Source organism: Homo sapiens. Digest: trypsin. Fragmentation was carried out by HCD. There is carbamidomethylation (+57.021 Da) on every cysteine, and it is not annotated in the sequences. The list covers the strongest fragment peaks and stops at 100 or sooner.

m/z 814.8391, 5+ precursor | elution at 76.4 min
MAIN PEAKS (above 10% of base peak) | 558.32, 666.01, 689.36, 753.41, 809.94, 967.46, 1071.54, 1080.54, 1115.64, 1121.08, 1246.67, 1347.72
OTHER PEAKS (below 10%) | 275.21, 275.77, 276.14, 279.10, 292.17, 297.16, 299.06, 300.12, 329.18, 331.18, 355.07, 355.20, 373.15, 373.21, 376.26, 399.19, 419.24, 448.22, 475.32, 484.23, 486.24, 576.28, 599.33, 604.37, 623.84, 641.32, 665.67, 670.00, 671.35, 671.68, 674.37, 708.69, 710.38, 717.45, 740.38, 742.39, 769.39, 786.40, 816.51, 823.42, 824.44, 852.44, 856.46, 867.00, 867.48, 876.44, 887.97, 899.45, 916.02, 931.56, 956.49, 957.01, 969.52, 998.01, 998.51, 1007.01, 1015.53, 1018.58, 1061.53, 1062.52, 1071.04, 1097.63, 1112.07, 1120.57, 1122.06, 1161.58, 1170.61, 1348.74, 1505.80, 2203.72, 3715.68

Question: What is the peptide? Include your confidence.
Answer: GFKDQIYDIFQKLNSNTQVVLLSATMPSDVLEVTKK (confidence 99%)

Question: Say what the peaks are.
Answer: 275.21 -> y2+ | 376.26 -> y3+ | 475.32 -> y4+ | 604.37 -> y5+ | 717.45 -> y6+ | 816.51 -> y7+ | 931.56 -> y8+ | 1018.58 -> y9+ | 1115.64 -> y10+ | 558.32 -> y10++ | 1246.67 -> y11+ | 623.84 -> y11++ | 1347.72 -> y12+ | 674.37 -> y12++ | 1505.80 -> y14+ | 753.41 -> y14++ | 809.94 -> y15++ | 916.02 -> y17++ | 448.22 -> b4+ | 576.28 -> b5+ | 689.36 -> b6+ | 852.44 -> b7+ | 967.46 -> b8+ | 484.23 -> b8++ | 1080.54 -> b9+ | 742.39 -> b12++ | 899.45 -> b15++ | 956.49 -> b16++ | 1007.01 -> b17++ | 671.68 -> b17+++ | 1071.04 -> b18++ | 1120.57 -> b19++ | 1097.63 -> y10-H2O+ | 671.35 -> b6-H2O+ | 1062.52 -> b9-H2O+ | 998.01 -> b17-H2O++ | 998.51 -> b17-NH3++ | 1112.07 -> b19-NH3++ | 1161.58 -> b20-NH3++ | 824.44 -> a7+ | 276.14 -> FQ internal | 279.10 -> YD internal | 300.12 -> PSD internal | 329.18 -> TQV internal | 399.19 -> PSDV internal | 1071.54 -> b18++ iso1

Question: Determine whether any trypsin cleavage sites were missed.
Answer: 3 altogether: after K3, K12 and K35.

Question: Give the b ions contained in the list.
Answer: b4, b5, b6, b7, b8, b9, b12, b15, b16, b17, b18 and b19.

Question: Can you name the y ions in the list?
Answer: y2, y3, y4, y5, y6, y7, y8, y9, y10, y11, y12, y14, y15 and y17.

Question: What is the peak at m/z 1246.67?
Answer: m/z 1246.67 is labelled y11+, which refers to the last 11 residues (MPSDVLEVTKK), charge 1+.